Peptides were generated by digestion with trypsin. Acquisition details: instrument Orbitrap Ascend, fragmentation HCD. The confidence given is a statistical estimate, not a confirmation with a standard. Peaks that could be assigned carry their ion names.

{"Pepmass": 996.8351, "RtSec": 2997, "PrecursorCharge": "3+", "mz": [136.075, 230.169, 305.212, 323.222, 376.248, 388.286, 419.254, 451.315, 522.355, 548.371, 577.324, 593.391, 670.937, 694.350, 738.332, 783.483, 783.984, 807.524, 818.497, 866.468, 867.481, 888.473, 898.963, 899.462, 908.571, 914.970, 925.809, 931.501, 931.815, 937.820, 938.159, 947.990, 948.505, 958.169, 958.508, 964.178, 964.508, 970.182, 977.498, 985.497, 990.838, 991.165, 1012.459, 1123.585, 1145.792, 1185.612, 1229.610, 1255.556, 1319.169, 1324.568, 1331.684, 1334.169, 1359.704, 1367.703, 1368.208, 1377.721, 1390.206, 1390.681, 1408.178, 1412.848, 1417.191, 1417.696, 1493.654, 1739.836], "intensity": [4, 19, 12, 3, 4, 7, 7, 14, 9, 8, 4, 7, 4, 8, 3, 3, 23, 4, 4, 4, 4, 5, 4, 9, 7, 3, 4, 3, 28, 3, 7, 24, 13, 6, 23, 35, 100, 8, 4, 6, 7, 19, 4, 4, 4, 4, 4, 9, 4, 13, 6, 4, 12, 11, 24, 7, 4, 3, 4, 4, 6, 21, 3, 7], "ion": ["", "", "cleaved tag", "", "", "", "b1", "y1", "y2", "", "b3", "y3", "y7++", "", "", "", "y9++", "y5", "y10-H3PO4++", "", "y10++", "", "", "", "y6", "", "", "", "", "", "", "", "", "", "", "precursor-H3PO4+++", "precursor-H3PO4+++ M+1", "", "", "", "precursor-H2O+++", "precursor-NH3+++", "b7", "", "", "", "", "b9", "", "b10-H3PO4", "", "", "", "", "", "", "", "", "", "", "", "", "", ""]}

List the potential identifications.
[TMTpro]-NGTSSTC[Carbamidomethyl]QDS[Phospho]PEK[TMTpro]TTLAAK[TMTpro] (99%)

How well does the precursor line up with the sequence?
Compared with the calculated m/z (996.8437), the error amounts to -8.6 ppm.

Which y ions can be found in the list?
y1, y2, y3, y5, y6, y7, y9 and y10.